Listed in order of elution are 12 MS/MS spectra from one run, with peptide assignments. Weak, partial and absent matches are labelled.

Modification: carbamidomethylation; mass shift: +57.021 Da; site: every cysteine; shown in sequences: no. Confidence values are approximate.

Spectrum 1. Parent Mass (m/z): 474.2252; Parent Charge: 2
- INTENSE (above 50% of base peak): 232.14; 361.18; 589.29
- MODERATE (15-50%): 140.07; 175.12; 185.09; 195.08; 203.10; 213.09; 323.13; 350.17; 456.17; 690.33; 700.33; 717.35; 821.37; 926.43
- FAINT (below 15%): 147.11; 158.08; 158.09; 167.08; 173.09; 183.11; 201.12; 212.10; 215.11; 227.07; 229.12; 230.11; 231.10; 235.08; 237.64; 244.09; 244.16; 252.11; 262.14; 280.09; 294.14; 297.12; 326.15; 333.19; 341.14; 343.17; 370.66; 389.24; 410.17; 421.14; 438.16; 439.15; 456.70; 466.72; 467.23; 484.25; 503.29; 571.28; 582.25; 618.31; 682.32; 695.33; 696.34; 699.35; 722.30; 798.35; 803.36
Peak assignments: 175.12 is y1; 232.14 is y2; 361.18 is y3; 237.64 is y4 2+; 589.29 is y5; 717.35 is y6; 231.10 is b2; 158.09 is y1-NH3; 215.11 is y2-NH3; 343.17 is y3-H2O; 571.28 is y5-H2O; 699.35 is y6-H2O; 700.33 is y6-NH3; 350.17 is y6-H2O 2+; 213.09 is b2-H2O; 341.14 is b3-H2O; 456.17 is b4-H2O; 203.10 is a2; 201.12 is internal DL-CO; 212.10 is internal TQ-H2O; 229.12 is internal DL; 230.11 is internal TQ; 244.09 is internal QD
Proposed sequence: ETQDLEGR
ID confidence: 99%

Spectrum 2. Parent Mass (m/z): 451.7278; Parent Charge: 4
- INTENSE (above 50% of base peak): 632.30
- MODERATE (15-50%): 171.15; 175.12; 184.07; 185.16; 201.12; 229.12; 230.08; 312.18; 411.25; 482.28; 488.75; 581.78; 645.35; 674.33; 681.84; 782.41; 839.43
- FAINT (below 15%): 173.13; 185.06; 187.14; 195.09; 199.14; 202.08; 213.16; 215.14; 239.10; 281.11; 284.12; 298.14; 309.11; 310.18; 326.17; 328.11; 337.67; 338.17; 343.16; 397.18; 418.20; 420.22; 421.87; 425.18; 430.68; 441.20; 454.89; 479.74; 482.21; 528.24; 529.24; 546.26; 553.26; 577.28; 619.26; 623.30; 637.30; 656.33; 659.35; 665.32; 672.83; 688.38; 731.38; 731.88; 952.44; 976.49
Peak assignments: 175.12 is y1; 312.18 is y2; 411.25 is y3; 482.28 is y4; 645.35 is y5; 782.41 is y6; 839.43 is y7; 420.22 is y7 2+; 976.49 is y8; 488.75 is y8 2+; 326.17 is y8 3+; 553.26 is y9 2+; 581.78 is y10 2+; 632.30 is y11 2+; 421.87 is y11 3+; 681.84 is y12 2+; 454.89 is y12 3+; 731.38 is y13 2+; 230.08 is b2; 343.16 is b3; 623.30 is y11-H2O 2+; 672.83 is y12-H2O 2+; 202.08 is a2; 171.15 is internal VV-CO; 173.13 is internal VT-CO; 185.16 is internal LV-CO; 195.09 is internal HG; 199.14 is internal VV; 201.12 is internal VT; 213.16 is internal LV; 229.12 is internal DL; 425.18 is internal TGEH; 731.88 is y13 2+ iso1
Proposed sequence: NDLVVTGEHGHYAVHR
ID confidence: 99%

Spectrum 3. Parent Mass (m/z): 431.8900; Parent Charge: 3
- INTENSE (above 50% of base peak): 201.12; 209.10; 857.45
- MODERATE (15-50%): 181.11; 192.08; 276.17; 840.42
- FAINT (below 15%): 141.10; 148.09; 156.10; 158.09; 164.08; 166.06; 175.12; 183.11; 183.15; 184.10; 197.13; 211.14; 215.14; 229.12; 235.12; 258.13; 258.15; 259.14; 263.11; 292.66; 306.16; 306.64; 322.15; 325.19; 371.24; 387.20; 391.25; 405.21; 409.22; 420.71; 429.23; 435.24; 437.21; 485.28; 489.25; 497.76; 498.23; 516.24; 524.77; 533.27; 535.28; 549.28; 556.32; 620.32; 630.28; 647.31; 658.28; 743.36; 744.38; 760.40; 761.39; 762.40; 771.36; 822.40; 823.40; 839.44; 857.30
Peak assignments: 175.12 is y1; 276.17 is y2; 405.21 is y3; 533.27 is y4; 647.31 is y5; 760.40 is y6; 857.45 is y7; 429.23 is y7 2+; 497.76 is y8 2+; 229.12 is b2; 437.21 is b4; 761.39 is b7; 158.09 is y1-NH3; 258.15 is y2-H2O; 259.14 is y2-NH3; 387.20 is y3-H2O; 516.24 is y4-NH3; 258.13 is y4-H2O 2+; 630.28 is y5-NH3; 743.36 is y6-NH3; 839.44 is y7-H2O; 840.42 is y7-NH3; 420.71 is y7-NH3 2+; 524.77 is y9-NH3 2+; 201.12 is a2; 409.22 is a4; 181.11 is internal AH-CO; 183.15 is internal PL-CO; 209.10 is internal AH; 211.14 is internal PL; 235.12 is internal HP; 306.16 is internal AHP; 325.19 is internal PLN
Proposed sequence: DIAHPLNQETR
ID confidence: 99%

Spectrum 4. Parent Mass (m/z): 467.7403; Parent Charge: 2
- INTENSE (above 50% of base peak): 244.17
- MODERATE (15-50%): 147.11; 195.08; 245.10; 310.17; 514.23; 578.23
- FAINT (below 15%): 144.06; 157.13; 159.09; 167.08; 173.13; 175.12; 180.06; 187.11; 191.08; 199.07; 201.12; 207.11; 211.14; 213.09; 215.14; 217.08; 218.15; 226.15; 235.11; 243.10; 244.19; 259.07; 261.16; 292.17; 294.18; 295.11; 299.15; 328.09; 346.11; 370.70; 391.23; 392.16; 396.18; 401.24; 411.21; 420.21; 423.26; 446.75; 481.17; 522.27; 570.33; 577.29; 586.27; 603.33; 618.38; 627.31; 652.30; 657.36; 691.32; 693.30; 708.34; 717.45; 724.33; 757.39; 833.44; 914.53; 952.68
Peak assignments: 147.11 is y1; 244.17 is y2; 577.29 is y5; 724.33 is y6; 211.14 is b2; 691.32 is b6; 226.15 is y2-H2O; 294.18 is b3-CH4SO; 627.31 is b6-CH4SO; 392.16 is internal PM[Oxidation]F; 481.17 is internal M[Oxidation]FAD; 578.23 is internal PM[Oxidation]FAD
Proposed sequence: IPM[Oxidation]FADPK
ID confidence: 90%

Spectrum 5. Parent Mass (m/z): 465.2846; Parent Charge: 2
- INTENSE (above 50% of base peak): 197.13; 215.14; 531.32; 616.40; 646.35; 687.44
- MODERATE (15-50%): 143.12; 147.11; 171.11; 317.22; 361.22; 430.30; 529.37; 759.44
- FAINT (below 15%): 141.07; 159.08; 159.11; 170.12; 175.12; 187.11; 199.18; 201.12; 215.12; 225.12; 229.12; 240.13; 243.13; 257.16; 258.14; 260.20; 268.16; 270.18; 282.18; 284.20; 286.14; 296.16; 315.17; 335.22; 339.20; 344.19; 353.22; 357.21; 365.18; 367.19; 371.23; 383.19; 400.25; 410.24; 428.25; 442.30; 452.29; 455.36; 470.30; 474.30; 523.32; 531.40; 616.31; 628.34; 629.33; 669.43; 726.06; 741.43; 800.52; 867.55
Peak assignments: 147.11 is y1; 260.20 is y2; 317.22 is y3; 430.30 is y4; 529.37 is y5; 616.40 is y6; 687.44 is y7; 800.52 is y8; 243.13 is b2; 669.43 is y7-H2O; 335.22 is y7-H2O 2+; 225.12 is b2-H2O; 296.16 is b3-H2O; 383.19 is b4-H2O; 215.14 is a2; 141.07 is internal AS-H2O; 159.08 is internal AS; 159.11 is internal SV-CO; 187.11 is internal SV; 240.13 is internal ASV-H2O; 258.14 is internal ASV; 270.18 is internal VLG; 357.21 is internal SVLG; 371.23 is internal IASV
Proposed sequence: EIASVLGIK
ID confidence: 90%
Likely co-fragmented peptide: GLIDGISVR (2+), giving 171.11 is b2; 175.12 is y1; 284.20 is b3; 361.22 is y3; 474.30 is y4; 531.32 is y5; 646.35 is y6; 759.44 is y7

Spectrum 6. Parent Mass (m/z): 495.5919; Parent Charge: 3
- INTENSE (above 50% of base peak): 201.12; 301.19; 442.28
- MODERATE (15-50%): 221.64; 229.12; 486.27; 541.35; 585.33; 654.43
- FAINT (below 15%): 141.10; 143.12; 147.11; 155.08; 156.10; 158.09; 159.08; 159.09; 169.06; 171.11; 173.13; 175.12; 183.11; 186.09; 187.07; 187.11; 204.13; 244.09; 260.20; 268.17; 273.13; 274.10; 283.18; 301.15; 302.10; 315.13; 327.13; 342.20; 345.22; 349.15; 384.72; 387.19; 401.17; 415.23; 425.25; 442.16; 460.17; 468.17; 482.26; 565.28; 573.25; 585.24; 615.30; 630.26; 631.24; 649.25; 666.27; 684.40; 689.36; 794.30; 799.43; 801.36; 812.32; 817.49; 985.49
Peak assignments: 147.11 is y1; 204.13 is y2; 301.19 is y3; 415.23 is y4; 486.27 is y5; 585.33 is y6; 684.40 is y7; 799.43 is y8; 985.49 is y10; 229.12 is b2; 342.20 is b3; 615.30 is b6; 801.36 is b8; 187.11 is y2-NH3; 283.18 is y3-H2O; 482.26 is b5-H2O; 201.12 is a2; 143.12 is internal VA-CO; 155.08 is internal PG; 158.09 is internal AN-CO; 159.08 is internal SA; 171.11 is internal VA; 186.09 is internal AN; 187.07 is internal AD; 274.10 is internal SAD; 302.10 is internal DAD; 387.19 is internal LSAD; 401.17 is internal DADV
Proposed sequence: DILSADADVVANPGK
ID confidence: 99%

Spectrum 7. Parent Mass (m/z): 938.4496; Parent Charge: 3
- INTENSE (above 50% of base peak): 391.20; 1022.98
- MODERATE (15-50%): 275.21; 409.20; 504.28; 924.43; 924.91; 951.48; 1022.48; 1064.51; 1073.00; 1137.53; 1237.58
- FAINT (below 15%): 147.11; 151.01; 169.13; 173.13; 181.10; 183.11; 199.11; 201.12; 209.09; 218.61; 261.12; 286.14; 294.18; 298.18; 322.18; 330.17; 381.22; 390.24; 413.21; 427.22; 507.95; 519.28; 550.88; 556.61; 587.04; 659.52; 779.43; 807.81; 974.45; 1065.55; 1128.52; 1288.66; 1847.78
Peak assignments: 147.11 is y1; 275.21 is y2; 390.24 is y3; 519.28 is y4; 779.43 is y6; 951.48 is y8; 1288.66 is y11; 924.43 is y16 2+; 1022.48 is y18 2+; 1073.00 is y19 2+; 1137.53 is y20 2+; 1237.58 is y22 2+; 427.22 is b4; 381.22 is y6-H2O 2+; 1128.52 is y20-H2O 2+; 209.09 is b2-H2O; 322.18 is b3-H2O; 409.20 is b4-H2O; 199.11 is a2; 173.13 is internal IS-CO; 183.11 is internal IS-H2O; 201.12 is internal IS; 298.18 is internal PIS; 330.17 is internal SLE; 1022.98 is y18 2+ iso1
Proposed sequence: EPISLETPVGEEEDSHLGDFIEDKK
ID confidence: 99%

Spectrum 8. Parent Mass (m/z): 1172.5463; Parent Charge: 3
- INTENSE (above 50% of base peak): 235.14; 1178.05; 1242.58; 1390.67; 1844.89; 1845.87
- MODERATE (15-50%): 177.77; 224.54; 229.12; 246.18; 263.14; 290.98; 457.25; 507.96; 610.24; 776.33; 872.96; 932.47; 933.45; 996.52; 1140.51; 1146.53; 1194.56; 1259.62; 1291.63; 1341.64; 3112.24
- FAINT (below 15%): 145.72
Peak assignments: 457.25 is y4; 932.47 is y9; 1194.56 is y11; 1390.67 is y13; 1844.89 is y17; 263.14 is b2; 1242.58 is b12-NH3; 235.14 is a2
Proposed sequence: YVEENNSVVGAPQM[Oxidation]HPEDLPVFDTATAMPGQR
ID confidence: 60%

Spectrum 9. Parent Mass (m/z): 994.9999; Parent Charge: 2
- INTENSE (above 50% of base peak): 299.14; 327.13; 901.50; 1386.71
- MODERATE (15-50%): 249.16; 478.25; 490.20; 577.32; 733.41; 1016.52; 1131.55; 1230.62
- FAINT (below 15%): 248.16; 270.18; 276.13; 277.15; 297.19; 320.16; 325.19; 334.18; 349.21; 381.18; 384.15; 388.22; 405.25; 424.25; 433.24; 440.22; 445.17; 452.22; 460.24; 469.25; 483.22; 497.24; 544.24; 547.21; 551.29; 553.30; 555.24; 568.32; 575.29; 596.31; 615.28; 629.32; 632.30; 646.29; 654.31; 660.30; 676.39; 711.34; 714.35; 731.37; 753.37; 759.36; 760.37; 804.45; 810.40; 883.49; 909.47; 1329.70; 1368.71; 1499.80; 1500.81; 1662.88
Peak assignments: 248.16 is y2; 349.21 is y3; 478.25 is y4; 577.32 is y5; 676.39 is y6; 733.41 is y7; 804.45 is y8; 901.50 is y9; 1016.52 is y10; 1131.55 is y11; 1230.62 is y12; 1329.70 is y13; 1386.71 is y14; 1499.80 is y15; 327.13 is b2; 490.20 is b3; 660.30 is b5; 759.36 is b6; 460.24 is y4-H2O; 883.49 is y9-H2O; 1368.71 is y14-H2O; 299.14 is a2; 632.30 is a5; 731.37 is a6; 249.16 is internal YI-CO; 270.18 is internal IGV; 277.15 is internal YI; 325.19 is internal PAGV; 334.18 is internal YIG; 424.25 is internal PAGVV; 433.24 is internal YIGV; 440.22 is internal YYI; 497.24 is internal YYIG; 553.30 is internal PAGVVE; 1500.81 is y15 iso1
Proposed sequence: YYYIGVVDDPAGVVETTK
ID confidence: 99%

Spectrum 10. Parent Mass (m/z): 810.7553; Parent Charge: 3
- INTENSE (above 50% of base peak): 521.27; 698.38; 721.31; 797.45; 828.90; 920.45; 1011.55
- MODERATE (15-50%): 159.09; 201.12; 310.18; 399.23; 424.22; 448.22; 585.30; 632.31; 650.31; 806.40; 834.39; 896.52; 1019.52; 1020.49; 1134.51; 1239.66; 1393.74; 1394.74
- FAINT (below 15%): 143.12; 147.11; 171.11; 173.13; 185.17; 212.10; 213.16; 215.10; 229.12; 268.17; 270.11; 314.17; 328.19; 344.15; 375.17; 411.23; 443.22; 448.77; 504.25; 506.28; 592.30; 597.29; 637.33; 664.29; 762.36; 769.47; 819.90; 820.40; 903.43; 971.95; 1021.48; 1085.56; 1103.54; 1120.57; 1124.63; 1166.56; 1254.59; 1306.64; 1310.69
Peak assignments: 147.11 is y1; 310.18 is y2; 424.22 is y3; 521.27 is y4; 650.31 is y5; 806.40 is y7; 920.45 is y8; 1019.52 is y9; 1120.57 is y10; 1306.64 is y12; 585.30 is b5; 698.38 is b6; 797.45 is b7; 399.23 is b7 2+; 896.52 is b8; 448.77 is b8 2+; 1011.55 is b9; 506.28 is b9 2+; 1124.63 is b10; 1239.66 is b11; 1310.69 is b12; 504.25 is y4-NH3; 632.31 is y5-H2O; 903.43 is y8-NH3; 1103.54 is y10-NH3; 1393.74 is b13-H2O; 173.13 is internal TV-CO; 185.17 is internal IV-CO; 201.12 is internal TV; 212.10 is internal PN; 213.16 is internal IV; 215.10 is internal VD; 229.12 is internal DI; 314.17 is internal VVD; 328.19 is internal VDI; 344.15 is internal DID; 375.17 is internal PNY; 443.22 is internal VDID; 1394.74 is b13-H2O iso1
Proposed sequence: RADELIVVDIDATVNGVEPNYK
ID confidence: 99%

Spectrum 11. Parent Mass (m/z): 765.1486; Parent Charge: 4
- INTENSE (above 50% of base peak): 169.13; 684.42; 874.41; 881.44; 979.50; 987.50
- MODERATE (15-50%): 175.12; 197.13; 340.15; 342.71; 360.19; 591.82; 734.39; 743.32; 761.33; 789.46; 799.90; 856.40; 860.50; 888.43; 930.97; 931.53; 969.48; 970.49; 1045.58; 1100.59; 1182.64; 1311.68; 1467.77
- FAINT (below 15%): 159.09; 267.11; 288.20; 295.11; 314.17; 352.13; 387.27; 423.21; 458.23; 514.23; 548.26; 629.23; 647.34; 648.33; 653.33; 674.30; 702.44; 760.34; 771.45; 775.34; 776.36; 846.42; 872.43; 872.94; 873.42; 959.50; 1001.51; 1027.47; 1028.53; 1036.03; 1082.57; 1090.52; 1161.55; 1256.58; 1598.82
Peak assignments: 175.12 is y1; 288.20 is y2; 387.27 is y3; 702.44 is y5; 789.46 is y6; 860.50 is y7; 931.53 is y8; 1045.58 is y9; 1182.64 is y10; 591.82 is y10 2+; 1311.68 is y11; 1467.77 is y13; 734.39 is y13 2+; 1598.82 is y14; 799.90 is y14 2+; 881.44 is y15 2+; 930.97 is y16 2+; 979.50 is y17 2+; 653.33 is y17 3+; 1036.03 is y18 2+; 458.23 is b4; 674.30 is b6; 761.33 is b7; 874.41 is b8; 987.50 is b9; 1100.59 is b10; 771.45 is y6-H2O; 647.34 is y11-H2O 2+; 872.43 is y15-H2O 2+; 970.49 is y17-H2O 2+; 743.32 is b7-H2O; 856.40 is b8-H2O; 969.48 is b9-H2O; 1082.57 is b10-H2O; 846.42 is a8; 959.50 is a9; 169.13 is internal PV-CO; 197.13 is internal PV; 267.11 is internal YM-CO; 295.11 is internal YM; 352.13 is internal YMG; 360.19 is internal PVY; 548.26 is internal PVYMG; 159.09 is W immonium; 872.94 is y15-H2O 2+ iso1
Proposed sequence: VKDDSESLLLPVYMGVEHNAASW[Oxidation]LVLR
ID confidence: 99%

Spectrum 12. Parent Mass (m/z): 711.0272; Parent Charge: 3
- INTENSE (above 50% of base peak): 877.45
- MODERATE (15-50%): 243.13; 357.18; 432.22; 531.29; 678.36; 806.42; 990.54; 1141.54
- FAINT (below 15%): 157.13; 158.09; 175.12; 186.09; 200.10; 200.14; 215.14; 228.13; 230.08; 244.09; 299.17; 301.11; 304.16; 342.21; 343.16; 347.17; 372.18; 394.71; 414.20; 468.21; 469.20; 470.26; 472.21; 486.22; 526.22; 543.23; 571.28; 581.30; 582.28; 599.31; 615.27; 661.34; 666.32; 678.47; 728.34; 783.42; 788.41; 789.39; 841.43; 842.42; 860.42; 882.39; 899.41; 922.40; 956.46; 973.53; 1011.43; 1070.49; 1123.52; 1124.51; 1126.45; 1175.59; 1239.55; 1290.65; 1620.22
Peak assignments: 175.12 is y1; 304.16 is y2; 432.22 is y3; 531.29 is y4; 678.36 is y5; 806.42 is y6; 877.45 is y7; 990.54 is y8; 1290.65 is y11; 243.13 is b2; 357.18 is b3; 470.26 is b4; 599.31 is b5; 728.34 is b6; 841.43 is b7; 956.46 is b8; 1070.49 is b9; 1141.54 is b10; 158.09 is y1-NH3; 788.41 is y6-H2O; 789.39 is y6-NH3; 394.71 is y6-H2O 2+; 860.42 is y7-NH3; 581.30 is b5-H2O; 582.28 is b5-NH3; 1123.52 is b10-H2O; 1124.51 is b10-NH3; 215.14 is a2; 186.09 is internal NA; 200.10 is internal AQ; 200.14 is internal NL-CO; 228.13 is internal NL; 230.08 is internal DN; 244.09 is internal EN; 299.17 is internal NAI; 301.11 is internal DNA; 343.16 is internal LDN; 347.17 is internal AQF; 372.18 is internal LEE; 414.20 is internal LDNA; 486.22 is internal ENLE
Proposed sequence: IENLEELDNAIAQFVQER
ID confidence: 99%

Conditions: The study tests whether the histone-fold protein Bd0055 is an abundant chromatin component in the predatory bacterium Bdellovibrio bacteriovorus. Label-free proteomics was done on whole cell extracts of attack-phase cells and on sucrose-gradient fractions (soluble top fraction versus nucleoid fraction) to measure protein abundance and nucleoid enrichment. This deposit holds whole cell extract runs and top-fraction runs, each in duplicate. Sample conditions: organism: Bdellovibrio bacteriovorus; material: cells; extract: whole cell extract; method: Q Exactive, HCD, 120 min gradient. Proteins were proteolysed with trypsin. MS2 fragmentation method: HCD.